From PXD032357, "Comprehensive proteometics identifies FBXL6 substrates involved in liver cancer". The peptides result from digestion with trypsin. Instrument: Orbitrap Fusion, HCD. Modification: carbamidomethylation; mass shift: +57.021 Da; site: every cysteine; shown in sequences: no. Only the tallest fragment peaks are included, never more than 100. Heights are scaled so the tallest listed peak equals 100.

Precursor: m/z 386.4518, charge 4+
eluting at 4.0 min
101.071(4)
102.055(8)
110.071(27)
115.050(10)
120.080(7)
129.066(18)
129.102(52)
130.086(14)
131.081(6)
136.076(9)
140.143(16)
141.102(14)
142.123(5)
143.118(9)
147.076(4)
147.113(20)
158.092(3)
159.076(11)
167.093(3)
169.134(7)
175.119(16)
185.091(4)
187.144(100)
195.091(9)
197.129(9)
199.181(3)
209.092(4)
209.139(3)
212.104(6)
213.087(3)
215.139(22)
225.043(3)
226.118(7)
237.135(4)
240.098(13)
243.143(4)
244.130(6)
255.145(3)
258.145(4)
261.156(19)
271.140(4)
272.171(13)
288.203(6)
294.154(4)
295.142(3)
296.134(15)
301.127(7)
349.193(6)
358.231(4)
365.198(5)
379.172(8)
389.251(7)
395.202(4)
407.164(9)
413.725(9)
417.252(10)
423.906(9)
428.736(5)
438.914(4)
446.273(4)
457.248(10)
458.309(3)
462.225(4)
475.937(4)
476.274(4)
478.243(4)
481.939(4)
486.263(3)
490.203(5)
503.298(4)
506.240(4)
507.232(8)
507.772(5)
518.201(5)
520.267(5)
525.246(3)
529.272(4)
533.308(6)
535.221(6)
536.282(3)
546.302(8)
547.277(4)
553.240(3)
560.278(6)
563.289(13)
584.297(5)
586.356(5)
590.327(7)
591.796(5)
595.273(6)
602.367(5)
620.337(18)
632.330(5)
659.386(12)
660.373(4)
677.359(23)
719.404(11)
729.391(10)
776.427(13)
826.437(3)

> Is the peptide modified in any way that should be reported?
Yes. Mods: a diglycine remnant of ubiquitin on K11.

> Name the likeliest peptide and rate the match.
#1 TLEQTGHVSSK[GG]NK	0.99

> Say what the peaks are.
147.113 = y1 +K | 261.156 = y2 +N | 131.081 = y2++ | 503.298 = y3 +K[GG] | 590.327 = y4 +S | 677.359 = y5 +S | 776.427 = y6 +V | 457.248 = y7++ +H | 536.282 = y9++ +TG | 215.139 = b2 +TL | 129.102 = y1-H2O | 130.086 = y1-NH3 | 244.130 = y2-NH3 | 486.263 = y3-NH3 | 591.796 = y10-NH3++ | 197.129 = b2-H2O | 187.144 = a2 | 296.134 = internal TGH | 395.202 = internal TGHV | 101.071 = imm(Q) | 102.055 = imm(E) | 110.071 = imm(H)

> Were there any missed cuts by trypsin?
Zero missed sites.

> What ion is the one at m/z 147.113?
Identity of m/z 147.113: y1 - the last residue (K), charge 1+.